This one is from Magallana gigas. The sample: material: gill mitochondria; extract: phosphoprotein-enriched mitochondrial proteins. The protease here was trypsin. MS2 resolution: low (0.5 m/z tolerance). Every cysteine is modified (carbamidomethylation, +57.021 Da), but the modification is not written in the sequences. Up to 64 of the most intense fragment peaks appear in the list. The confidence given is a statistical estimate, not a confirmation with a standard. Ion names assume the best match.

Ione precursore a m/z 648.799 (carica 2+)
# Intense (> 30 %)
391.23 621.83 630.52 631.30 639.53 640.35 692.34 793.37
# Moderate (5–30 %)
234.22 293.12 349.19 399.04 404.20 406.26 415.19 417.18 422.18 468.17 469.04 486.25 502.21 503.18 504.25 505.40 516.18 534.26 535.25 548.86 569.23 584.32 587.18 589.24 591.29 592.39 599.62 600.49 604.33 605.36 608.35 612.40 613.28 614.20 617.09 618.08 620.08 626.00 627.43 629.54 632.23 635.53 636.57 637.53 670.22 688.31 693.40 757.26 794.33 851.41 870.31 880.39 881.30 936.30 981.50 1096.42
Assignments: 391.23 (y3), 399.04 (b4-H2O), 417.18 (b4), 504.25 (y4 or b5), 548.86 (y10++), 584.32 (y11++), 587.18 (b6-H2O), 591.29 (y5), 592.39 (y5 13C), 639.53 (parent-H2O++), 688.31 (b7-H2O), 692.34 (y6), 693.40 (y6 13C), 793.37 (y7), 794.33 (y7 13C), 880.39 (y8), 881.30 (y8 13C), 981.50 (y9), 1096.42 (y10)
First choice: EADTSTTSLSER
Posterior probability: 99%
Alternatives: none close
PTMs: none
Share of listed intensity explained: 34%
Cleavages seen: 8 of 11
Precursor neutral mass: 1295.583 Da
Order not fixed by the main ion series: S8-L9, S10-R12